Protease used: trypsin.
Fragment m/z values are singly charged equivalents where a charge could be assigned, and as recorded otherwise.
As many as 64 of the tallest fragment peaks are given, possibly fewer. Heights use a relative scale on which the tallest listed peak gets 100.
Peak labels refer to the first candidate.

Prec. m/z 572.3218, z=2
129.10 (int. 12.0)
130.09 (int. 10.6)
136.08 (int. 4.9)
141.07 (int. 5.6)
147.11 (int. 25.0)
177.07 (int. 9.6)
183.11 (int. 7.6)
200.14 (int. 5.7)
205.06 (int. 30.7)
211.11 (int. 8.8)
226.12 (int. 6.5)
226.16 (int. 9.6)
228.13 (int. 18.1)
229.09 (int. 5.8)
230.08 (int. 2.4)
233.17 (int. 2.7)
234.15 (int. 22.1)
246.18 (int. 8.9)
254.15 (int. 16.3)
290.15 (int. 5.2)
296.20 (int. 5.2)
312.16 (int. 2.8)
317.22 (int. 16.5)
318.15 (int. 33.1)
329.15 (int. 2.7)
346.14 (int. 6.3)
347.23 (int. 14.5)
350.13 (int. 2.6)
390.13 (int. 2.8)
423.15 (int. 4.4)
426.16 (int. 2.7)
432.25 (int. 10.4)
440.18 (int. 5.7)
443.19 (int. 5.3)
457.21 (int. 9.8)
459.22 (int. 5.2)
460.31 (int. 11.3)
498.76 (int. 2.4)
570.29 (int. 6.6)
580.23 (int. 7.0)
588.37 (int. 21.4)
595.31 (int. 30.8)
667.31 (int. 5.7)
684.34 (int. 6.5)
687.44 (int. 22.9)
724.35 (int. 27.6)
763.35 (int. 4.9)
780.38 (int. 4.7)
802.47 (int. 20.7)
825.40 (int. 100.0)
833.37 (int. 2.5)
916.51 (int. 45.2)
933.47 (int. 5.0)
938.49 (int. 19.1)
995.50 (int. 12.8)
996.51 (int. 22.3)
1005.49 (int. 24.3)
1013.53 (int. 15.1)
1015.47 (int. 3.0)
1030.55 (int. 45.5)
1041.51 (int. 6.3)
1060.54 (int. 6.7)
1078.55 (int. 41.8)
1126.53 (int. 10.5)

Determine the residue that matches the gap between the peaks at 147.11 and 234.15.
Taking the difference yields 87.04, in agreement with serine (S), residue mass 87.03.

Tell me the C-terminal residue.
It is lysine (K).

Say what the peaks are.
129.10,y1-H2O
130.09,y1-NH3
147.11,y1
200.14,a2
211.11,b2-NH3
228.13,b2
234.15,y2
329.15,NDV internal
347.23,y3
440.18,b4-NH3
443.19,NNDV internal
457.21,b4
460.31,y4
588.37,y5
667.31,b6-NH3
684.34,b6
687.44,y6
802.47,y7
916.51,y8
1013.53,y9-NH3
1030.55,y9

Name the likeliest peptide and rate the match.
INNDVQIISK (confidence 0.99)

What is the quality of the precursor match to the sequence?
By calculation the m/z is 572.3220, which means an error of -0.4 ppm.

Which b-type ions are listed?
b2, b4 and b6.

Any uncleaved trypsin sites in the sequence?
None were missed.

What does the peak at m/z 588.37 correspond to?
It is y5 at m/z 588.37: the last 5 residues (QIISK), charge 1+.